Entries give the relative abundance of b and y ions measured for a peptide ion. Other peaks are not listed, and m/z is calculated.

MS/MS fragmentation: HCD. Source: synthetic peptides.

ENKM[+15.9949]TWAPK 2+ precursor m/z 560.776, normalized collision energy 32
1. 244.166, int 100 y2
2. 147.113, int 23 y1
3. 749.365, int 20 y6
4. 315.203, int 20 y3
5. 496.255, int 16 y8^2
6. 439.234, int 14 y7^2
7. 602.330, int 10 y5
8. 877.460, int 8 y7
9. 244.093, int 4 b2
10. 501.282, int 3 y4
11. 372.188, int 2 b3
12. 620.271, int 2 b5
13. 991.503, int 1 y8

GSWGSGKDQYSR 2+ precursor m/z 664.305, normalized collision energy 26
1. 592.278, int 100 y10^2
2. 997.470, int 63 y9
3. 499.239, int 50 y9^2
4. 853.416, int 39 y7
5. 940.448, int 33 y8
6. 553.273, int 28 y4
7. 668.300, int 28 y5
8. 635.794, int 24 y11^2
9. 775.337, int 16 b8
10. 796.395, int 13 y6
11. 388.162, int 8 b4
12. 175.119, int 7 y1
13. 470.728, int 7 y8^2
14. 425.214, int 5 y3
15. 262.151, int 4 y2
16. 331.140, int 3 b3
17. 1066.459, int 3 b10
18. 1183.549, int 3 y10
19. 660.310, int 3 b7
20. 427.212, int 2 y7^2

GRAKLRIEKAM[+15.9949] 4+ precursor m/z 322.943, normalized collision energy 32
1. 214.130, int 100 b2
2. 462.791, int 59 b8^2
3. 166.053, int 38 y1
4. 438.752, int 33 y7^2
5. 526.838, int 32 b9^2
6. 341.727, int 31 b6^2
7. 285.167, int 30 b3
8. 413.262, int 19 b4
9. 375.240, int 14 b10^3
10. 237.090, int 12 y2
11. 382.210, int 9 y6^2
12. 351.561, int 8 b9^3
13. 308.863, int 6 b8^3
14. 365.185, int 6 y3
15. 607.312, int 5 y5
16. 263.677, int 4 b5^2

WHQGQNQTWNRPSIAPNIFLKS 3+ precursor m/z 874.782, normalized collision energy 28
1. 324.146, int 100 b2
2. 1008.483, int 51 b17^2
3. 234.145, int 44 y2
4. 902.935, int 35 b15^2
5. 452.204, int 31 b3
6. 1138.559, int 30 b19^2
7. 1065.025, int 29 b18^2
8. 1150.101, int 25 y20^2
9. 867.416, int 14 b14^2
10. 1195.101, int 14 b20^2
11. 1086.071, int 13 y19^2
12. 347.229, int 13 y3
13. 818.477, int 7 y7
14. 751.327, int 6 b6
15. 718.832, int 5 b11^2

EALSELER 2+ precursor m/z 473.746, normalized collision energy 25
1. 633.320, int 100 y5
2. 546.288, int 38 y4
3. 417.246, int 37 y3
4. 746.404, int 33 y6
5. 201.087, int 21 b2
6. 373.706, int 20 y6^2
7. 304.162, int 13 y2
8. 317.164, int 9 y5^2
9. 175.119, int 8 y1
10. 817.441, int 4 y7
11. 314.171, int 3 b3
12. 401.203, int 1 b4
13. 409.224, int 1 y7^2
14. 273.648, int 1 y4^2
15. 530.246, int 1 b5

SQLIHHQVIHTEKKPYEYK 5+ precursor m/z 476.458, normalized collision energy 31
1. 216.098, int 100 b2
2. 699.335, int 90 y5
3. 646.339, int 81 y15^3
4. 600.653, int 77 y14^3
5. 310.176, int 73 y2
6. 350.171, int 65 y5^2
7. 593.311, int 54 y9^2
8. 147.113, int 46 y1
9. 661.841, int 33 y10^2
10. 602.282, int 27 y4
11. 718.383, int 24 y11^2
12. 478.266, int 24 y7^2
13. 684.034, int 19 y16^3
14. 479.258, int 14 y11^3
15. 414.219, int 12 y6^2
16. 441.563, int 12 y10^3
17. 395.877, int 12 y9^3
18. 329.182, int 10 b3
19. 315.175, int 10 b8^3
20. 439.219, int 7 y3

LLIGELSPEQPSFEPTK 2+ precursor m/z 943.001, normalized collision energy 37
1. 227.175, int 100 b2
2. 345.213, int 89 y3
3. 805.409, int 88 y7
4. 1159.563, int 38 y10
5. 1246.595, int 19 y11
6. 248.160, int 17 y2
7. 474.256, int 14 y4
8. 147.113, int 13 y1
9. 621.324, int 12 y5
10. 526.324, int 12 b5
11. 933.468, int 7 y8
12. 1359.679, int 7 y12
13. 397.281, int 6 b4
14. 708.356, int 6 y6
15. 1062.510, int 5 y9
16. 340.259, int 5 b3
17. 1545.743, int 5 y14
18. 580.285, int 3 y10^2

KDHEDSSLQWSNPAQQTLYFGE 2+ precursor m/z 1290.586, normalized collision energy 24
1. 1115.014, int 100 b19^2
2. 1188.548, int 75 b20^2
3. 1033.482, int 50 b18^2
4. 1153.552, int 34 y10
5. 1040.464, int 31 b9
6. 912.406, int 21 b8
7. 1226.538, int 17 y21^2
8. 1226.544, int 17 b10
9. 976.940, int 16 b17^2
10. 1217.059, int 15 b21^2
11. 1427.619, int 13 b12
12. 515.214, int 12 y4
13. 857.404, int 10 y7
14. 625.258, int 10 b5
15. 352.150, int 8 y3
16. 985.463, int 8 y8
17. 628.298, int 8 y5
18. 729.345, int 7 y6
19. 1313.576, int 7 b11
20. 510.231, int 6 b4
21. 1267.595, int 4 y11
22. 799.322, int 4 b7
23. 926.416, int 4 b16^2
24. 244.129, int 4 b2
25. 712.290, int 4 b6
26. 1354.627, int 3 y12
27. 381.188, int 3 b3
28. 1056.500, int 2 y9

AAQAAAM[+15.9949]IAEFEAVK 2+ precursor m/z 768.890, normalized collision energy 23
1. 1124.566, int 100 y10
2. 271.140, int 91 b3
3. 413.214, int 88 b5
4. 342.177, int 82 b4
5. 793.409, int 72 y7
6. 697.853, int 66 y13^2
7. 1195.603, int 65 y11
8. 1053.529, int 57 y9
9. 1266.640, int 50 y12
10. 484.251, int 44 b6
11. 906.493, int 39 y8
12. 744.371, int 35 b8
13. 631.287, int 33 b7
14. 147.113, int 33 y1
15. 722.372, int 33 y6
16. 317.218, int 27 y3
17. 593.329, int 25 y5
18. 446.261, int 21 y4
19. 815.408, int 17 b9
20. 246.181, int 16 y2
21. 143.081, int 16 b2
22. 944.451, int 10 b10
23. 733.371, int 10 y14^2
24. 633.824, int 9 y12^2
25. 1390.667, int 7 b14
26. 1091.519, int 7 b11
27. 1220.562, int 7 b12
28. 1291.599, int 6 b13
29. 562.786, int 3 y10^2
30. 598.305, int 2 y11^2
31. 527.268, int 2 y9^2
32. 1394.698, int 2 y13

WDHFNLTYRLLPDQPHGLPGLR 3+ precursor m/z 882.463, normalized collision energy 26
1. 1030.574, int 100 y18^2
2. 1104.108, int 58 y19^2
3. 730.378, int 52 b11^2
4. 673.836, int 50 b10^2
5. 1186.633, int 47 y11
6. 423.751, int 41 y8^2
7. 1172.637, int 41 y20^2
8. 974.553, int 39 y9
9. 439.172, int 36 b3
10. 593.820, int 30 y11^2
11. 175.119, int 29 y1
12. 375.224, int 27 y7^2
13. 1459.748, int 27 b11
14. 973.552, int 26 y17^2
15. 917.010, int 25 y16^2